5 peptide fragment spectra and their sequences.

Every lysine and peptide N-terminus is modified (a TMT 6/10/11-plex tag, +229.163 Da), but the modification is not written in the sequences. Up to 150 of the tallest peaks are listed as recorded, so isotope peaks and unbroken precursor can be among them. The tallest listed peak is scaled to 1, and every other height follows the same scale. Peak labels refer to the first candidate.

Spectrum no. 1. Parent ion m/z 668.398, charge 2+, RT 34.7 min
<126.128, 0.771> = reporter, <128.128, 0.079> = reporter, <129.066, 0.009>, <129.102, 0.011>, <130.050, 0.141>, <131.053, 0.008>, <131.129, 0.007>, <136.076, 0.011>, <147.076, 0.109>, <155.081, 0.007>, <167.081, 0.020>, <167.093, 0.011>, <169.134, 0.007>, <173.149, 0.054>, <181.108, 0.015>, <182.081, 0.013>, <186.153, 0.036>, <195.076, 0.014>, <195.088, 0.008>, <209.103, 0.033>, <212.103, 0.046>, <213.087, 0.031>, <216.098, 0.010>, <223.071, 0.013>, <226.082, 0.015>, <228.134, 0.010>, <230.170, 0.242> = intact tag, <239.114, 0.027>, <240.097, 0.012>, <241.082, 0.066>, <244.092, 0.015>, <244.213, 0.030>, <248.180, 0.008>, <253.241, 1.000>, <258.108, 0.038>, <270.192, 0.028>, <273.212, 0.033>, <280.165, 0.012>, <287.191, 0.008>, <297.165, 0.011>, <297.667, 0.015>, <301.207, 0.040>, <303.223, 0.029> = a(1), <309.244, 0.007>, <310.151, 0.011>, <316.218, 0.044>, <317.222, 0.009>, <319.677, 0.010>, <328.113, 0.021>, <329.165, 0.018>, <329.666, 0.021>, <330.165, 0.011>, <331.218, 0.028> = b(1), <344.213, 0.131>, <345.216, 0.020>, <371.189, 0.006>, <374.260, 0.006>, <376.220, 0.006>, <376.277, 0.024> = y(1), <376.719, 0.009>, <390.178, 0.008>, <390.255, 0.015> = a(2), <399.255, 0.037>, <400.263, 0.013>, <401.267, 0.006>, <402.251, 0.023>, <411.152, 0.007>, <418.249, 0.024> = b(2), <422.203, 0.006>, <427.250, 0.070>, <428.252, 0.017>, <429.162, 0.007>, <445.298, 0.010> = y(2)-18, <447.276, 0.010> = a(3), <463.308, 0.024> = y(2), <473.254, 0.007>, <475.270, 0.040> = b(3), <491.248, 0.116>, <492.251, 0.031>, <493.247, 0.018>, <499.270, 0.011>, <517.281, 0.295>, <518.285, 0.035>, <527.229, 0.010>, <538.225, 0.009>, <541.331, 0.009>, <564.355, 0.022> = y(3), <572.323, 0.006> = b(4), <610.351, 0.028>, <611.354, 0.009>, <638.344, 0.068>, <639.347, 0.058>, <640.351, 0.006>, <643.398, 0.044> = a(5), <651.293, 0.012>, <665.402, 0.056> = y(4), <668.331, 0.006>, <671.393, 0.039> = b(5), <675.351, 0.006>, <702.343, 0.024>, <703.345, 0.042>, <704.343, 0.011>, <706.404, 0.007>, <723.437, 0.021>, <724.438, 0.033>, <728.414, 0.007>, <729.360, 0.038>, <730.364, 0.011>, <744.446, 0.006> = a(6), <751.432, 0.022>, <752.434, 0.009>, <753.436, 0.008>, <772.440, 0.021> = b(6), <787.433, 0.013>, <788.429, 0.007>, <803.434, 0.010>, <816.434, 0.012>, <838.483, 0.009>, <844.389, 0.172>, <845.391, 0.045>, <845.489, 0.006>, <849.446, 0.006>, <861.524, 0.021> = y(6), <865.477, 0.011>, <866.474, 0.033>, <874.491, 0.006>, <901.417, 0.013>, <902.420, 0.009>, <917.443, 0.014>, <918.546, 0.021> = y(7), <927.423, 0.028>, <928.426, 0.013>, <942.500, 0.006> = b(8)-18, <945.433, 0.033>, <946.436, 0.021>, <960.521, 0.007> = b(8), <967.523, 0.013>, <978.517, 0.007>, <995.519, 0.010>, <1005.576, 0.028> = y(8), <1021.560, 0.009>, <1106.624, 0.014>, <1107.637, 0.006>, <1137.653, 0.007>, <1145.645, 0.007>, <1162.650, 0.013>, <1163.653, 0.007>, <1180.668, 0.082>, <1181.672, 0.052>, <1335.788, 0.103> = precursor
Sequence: TSGPVTTSK
Estimated confidence: 90%
Modified residues: only the fixed ones
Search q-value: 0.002
Peptide ends: one end was not made by the enzyme

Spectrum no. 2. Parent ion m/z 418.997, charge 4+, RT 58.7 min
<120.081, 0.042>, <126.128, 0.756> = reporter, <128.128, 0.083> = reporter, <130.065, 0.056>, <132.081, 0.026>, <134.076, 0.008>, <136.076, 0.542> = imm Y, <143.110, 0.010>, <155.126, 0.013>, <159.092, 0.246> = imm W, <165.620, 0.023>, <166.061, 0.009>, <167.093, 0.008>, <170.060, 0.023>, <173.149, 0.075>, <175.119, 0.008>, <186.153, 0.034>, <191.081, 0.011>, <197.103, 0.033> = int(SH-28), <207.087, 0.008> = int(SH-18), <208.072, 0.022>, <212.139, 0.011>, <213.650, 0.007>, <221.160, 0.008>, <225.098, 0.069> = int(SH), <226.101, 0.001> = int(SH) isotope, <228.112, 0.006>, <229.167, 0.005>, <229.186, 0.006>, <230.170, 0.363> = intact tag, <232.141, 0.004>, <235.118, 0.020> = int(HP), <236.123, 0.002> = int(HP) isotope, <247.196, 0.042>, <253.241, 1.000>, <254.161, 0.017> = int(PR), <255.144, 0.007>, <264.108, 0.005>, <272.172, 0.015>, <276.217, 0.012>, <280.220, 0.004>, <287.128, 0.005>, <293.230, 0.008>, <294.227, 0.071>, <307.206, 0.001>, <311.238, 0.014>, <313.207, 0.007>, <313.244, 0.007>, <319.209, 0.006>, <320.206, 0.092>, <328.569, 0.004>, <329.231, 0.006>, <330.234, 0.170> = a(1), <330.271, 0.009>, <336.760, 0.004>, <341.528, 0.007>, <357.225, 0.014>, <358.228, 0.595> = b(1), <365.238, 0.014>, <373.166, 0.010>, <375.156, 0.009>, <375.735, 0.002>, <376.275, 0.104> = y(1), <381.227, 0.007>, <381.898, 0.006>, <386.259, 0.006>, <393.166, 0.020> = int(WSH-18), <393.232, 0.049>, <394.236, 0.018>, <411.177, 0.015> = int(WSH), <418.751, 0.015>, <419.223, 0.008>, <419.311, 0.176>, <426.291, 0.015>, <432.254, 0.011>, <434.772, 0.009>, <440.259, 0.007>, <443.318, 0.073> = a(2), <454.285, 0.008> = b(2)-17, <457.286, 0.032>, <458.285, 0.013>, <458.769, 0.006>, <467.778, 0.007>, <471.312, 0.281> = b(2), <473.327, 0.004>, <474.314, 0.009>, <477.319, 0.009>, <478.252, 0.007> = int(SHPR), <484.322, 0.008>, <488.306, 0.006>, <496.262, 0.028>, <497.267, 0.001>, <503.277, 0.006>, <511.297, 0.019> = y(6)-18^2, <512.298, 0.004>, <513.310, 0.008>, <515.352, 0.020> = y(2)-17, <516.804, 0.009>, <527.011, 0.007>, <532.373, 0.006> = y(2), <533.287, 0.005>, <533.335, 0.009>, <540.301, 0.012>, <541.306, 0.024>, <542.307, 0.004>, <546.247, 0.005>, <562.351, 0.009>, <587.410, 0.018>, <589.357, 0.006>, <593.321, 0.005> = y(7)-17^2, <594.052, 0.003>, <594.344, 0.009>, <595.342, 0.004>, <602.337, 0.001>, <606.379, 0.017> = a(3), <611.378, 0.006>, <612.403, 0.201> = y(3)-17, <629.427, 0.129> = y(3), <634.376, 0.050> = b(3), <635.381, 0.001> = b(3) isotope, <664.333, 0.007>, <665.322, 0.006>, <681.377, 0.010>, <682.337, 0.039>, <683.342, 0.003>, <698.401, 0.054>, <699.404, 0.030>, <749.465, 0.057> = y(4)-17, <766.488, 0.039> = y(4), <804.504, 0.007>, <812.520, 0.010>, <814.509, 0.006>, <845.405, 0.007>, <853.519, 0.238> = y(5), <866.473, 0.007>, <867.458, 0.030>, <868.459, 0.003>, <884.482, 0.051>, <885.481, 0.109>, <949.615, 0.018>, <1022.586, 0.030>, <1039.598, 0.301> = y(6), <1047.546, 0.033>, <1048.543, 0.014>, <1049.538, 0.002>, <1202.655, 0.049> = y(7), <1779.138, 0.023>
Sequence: QLYWSHPRK
Estimated confidence: 99%
Modified residues: only the fixed ones
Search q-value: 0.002
Peptide ends: one end was not made by the enzyme

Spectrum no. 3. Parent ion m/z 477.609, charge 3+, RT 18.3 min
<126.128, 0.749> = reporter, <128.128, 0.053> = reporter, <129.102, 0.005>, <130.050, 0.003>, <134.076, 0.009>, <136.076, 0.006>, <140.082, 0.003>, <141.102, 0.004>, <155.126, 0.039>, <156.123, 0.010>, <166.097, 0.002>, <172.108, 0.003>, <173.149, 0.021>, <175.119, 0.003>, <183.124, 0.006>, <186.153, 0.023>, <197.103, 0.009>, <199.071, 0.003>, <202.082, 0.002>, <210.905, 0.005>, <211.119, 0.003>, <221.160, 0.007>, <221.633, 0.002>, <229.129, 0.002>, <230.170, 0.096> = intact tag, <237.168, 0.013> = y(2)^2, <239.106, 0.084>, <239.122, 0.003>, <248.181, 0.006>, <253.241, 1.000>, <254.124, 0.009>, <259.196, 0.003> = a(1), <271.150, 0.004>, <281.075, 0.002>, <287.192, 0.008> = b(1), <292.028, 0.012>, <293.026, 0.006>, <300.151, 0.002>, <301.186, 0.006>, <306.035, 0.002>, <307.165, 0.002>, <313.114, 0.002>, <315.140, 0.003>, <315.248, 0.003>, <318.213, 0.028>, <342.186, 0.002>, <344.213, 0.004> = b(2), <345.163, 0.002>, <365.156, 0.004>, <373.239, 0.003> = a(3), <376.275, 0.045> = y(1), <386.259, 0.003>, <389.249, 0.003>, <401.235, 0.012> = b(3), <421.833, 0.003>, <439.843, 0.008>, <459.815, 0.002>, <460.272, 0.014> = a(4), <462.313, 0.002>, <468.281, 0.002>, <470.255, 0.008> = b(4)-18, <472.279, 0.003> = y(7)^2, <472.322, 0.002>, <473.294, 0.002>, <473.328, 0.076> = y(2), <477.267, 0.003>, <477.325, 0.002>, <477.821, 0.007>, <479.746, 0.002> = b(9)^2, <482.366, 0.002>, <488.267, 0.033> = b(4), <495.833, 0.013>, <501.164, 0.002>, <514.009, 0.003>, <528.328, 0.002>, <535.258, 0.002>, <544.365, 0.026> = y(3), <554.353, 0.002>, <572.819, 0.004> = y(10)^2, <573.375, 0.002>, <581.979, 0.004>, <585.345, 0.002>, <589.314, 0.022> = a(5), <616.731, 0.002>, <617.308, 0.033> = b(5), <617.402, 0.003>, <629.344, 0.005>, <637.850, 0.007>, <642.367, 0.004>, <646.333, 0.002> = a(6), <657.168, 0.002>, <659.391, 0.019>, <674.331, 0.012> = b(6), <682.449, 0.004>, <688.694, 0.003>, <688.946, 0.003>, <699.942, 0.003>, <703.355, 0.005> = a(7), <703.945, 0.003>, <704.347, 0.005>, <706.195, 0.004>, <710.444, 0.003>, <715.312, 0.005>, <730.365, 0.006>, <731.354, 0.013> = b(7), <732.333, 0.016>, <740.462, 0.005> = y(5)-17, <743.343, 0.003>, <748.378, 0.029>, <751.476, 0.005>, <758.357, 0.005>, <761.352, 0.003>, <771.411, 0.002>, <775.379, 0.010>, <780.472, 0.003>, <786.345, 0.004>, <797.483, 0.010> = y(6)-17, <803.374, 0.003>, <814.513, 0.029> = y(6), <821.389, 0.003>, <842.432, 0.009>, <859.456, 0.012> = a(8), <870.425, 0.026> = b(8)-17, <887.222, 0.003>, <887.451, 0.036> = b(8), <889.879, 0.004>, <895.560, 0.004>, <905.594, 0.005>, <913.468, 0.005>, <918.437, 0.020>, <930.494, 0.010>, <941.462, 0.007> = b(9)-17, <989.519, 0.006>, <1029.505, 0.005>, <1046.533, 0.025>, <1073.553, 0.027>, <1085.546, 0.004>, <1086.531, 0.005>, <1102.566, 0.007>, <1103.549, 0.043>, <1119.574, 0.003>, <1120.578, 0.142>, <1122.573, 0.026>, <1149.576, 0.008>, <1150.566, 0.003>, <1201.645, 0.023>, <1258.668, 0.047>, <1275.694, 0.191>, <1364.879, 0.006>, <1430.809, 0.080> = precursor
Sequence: GGGSEGGRAPK
Estimated confidence: 90%
Modified residues: only the fixed ones
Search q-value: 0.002
Peptide ends: one end was not made by the enzyme

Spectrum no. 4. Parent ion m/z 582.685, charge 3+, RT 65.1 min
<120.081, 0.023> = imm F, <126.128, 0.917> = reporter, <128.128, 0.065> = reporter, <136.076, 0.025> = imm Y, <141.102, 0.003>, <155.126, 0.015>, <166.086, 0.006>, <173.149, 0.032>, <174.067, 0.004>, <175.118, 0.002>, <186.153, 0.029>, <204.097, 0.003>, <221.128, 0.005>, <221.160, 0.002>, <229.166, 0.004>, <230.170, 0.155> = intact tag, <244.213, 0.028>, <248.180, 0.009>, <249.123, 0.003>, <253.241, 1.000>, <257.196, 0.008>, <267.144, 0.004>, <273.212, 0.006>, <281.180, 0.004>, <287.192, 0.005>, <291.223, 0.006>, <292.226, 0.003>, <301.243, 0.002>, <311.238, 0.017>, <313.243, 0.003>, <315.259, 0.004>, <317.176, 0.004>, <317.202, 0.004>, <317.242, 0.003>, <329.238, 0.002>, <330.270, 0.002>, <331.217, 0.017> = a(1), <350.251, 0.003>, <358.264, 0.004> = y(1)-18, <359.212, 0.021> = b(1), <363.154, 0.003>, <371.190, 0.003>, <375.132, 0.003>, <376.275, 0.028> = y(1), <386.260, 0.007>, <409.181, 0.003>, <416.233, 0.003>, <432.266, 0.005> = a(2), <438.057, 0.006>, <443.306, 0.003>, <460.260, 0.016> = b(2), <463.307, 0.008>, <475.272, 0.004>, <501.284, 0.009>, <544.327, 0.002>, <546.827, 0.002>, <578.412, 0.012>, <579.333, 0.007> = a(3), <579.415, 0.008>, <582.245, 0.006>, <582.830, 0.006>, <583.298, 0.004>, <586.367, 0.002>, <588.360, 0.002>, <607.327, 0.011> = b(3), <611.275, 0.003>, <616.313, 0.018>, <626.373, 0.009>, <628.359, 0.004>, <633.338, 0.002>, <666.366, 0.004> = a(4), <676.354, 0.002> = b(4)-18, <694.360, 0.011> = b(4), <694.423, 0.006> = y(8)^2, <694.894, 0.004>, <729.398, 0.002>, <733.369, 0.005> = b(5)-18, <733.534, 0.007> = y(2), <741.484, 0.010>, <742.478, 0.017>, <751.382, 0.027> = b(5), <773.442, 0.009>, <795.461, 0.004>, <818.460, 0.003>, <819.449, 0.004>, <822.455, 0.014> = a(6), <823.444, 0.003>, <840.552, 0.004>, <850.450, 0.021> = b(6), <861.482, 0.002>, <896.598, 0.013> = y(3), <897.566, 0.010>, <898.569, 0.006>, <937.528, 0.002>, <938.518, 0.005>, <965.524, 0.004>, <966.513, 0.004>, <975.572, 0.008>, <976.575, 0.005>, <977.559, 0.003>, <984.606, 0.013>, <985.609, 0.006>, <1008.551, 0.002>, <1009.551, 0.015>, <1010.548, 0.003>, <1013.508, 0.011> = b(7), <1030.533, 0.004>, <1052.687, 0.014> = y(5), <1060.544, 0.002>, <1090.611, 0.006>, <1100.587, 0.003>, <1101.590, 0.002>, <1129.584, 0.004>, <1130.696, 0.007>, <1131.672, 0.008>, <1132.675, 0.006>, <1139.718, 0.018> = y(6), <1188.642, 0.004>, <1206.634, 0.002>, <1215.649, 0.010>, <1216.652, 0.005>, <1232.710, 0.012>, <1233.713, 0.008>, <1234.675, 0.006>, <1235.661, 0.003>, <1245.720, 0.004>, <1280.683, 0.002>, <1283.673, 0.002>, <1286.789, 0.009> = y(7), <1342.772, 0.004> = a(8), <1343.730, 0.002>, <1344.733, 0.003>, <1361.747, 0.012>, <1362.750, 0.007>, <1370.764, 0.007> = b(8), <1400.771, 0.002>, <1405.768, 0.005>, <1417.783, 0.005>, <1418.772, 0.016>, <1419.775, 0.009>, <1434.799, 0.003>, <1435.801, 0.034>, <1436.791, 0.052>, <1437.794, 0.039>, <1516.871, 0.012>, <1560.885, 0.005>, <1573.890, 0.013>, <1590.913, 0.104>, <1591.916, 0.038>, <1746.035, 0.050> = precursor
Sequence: ETFSGVYKK
Estimated confidence: 90%
Modified residues: only the fixed ones
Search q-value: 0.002
Peptide ends: one end was not made by the enzyme

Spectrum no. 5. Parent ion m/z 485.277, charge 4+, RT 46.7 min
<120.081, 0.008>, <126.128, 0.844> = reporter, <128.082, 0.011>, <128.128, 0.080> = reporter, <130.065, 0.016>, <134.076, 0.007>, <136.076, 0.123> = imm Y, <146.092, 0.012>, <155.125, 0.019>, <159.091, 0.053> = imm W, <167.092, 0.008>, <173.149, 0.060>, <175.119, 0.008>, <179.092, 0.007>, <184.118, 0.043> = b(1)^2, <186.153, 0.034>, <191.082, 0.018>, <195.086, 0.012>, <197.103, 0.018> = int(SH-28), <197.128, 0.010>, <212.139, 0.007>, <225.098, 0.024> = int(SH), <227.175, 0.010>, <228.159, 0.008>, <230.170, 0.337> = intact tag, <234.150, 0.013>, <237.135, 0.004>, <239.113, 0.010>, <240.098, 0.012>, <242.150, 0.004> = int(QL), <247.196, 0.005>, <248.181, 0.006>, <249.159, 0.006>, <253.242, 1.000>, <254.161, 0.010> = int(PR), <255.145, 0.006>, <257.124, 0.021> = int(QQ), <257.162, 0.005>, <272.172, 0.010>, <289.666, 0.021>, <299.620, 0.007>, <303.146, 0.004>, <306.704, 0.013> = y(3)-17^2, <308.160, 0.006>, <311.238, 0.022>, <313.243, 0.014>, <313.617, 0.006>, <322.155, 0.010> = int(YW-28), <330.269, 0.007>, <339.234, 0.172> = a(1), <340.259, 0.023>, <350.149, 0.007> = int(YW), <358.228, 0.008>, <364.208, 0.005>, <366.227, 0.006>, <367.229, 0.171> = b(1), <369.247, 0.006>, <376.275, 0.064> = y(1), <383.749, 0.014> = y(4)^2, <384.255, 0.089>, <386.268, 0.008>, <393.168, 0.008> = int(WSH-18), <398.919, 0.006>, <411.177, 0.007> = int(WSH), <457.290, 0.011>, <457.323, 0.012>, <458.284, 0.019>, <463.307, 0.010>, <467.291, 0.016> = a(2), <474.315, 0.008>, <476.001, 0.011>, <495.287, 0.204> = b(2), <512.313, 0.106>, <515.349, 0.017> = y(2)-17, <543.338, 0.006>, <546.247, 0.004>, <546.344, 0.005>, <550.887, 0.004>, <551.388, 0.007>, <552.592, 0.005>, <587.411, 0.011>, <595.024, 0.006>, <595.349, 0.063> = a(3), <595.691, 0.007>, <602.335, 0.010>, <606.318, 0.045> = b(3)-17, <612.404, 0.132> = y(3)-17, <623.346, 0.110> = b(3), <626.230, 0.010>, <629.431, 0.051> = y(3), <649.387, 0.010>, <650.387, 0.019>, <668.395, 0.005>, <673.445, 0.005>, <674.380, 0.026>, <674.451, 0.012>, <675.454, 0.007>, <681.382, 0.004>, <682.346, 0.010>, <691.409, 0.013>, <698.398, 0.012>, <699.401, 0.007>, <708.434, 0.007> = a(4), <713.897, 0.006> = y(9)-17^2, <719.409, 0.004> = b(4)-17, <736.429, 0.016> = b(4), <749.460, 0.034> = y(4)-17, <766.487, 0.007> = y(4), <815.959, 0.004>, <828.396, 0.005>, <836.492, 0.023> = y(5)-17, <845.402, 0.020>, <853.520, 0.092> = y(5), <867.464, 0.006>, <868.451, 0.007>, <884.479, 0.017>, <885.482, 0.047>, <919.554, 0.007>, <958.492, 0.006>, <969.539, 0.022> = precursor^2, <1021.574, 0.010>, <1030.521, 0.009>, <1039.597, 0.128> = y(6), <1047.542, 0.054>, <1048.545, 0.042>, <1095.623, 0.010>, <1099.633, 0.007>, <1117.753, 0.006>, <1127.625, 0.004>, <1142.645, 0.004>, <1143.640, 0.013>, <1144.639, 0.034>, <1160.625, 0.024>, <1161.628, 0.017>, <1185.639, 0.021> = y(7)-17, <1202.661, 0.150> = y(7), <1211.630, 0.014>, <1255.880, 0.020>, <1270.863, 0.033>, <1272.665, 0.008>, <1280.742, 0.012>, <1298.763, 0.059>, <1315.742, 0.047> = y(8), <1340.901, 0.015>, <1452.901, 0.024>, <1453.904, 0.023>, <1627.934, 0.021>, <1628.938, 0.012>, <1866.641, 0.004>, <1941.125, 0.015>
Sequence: HQQLYWSHPRK
Estimated confidence: 99%
Modified residues: only the fixed ones
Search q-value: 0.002
Peptide ends: one end was not made by the enzyme

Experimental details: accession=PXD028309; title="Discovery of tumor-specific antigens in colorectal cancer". The sample under study is from Homo sapiens. The study searches for MHC class I-presented tumor-specific antigens in colorectal cancer using a proteogenomic approach with personalized RNA-seq databases. Immunopeptidomes were profiled from colorectal cancer cell lines (four TMT-multiplexed technical replicates per line) and from patient tumors with matched normal adjacent tissue multiplexed in one run per patient. CHAPS lysis, W6/32 anti-HLA class I immunoprecipitation of MHC I peptides, TMT labeling (TMT6plex cell lines, TMT10plex tissues), C18 desalting; nanoLC C18 106-min gradient, Orbitrap Exploris 480 positive mode DDA top20. Digestion of the proteins employed trypsin. The mass spectrometer used for acquisition was Orbitrap Exploris 480.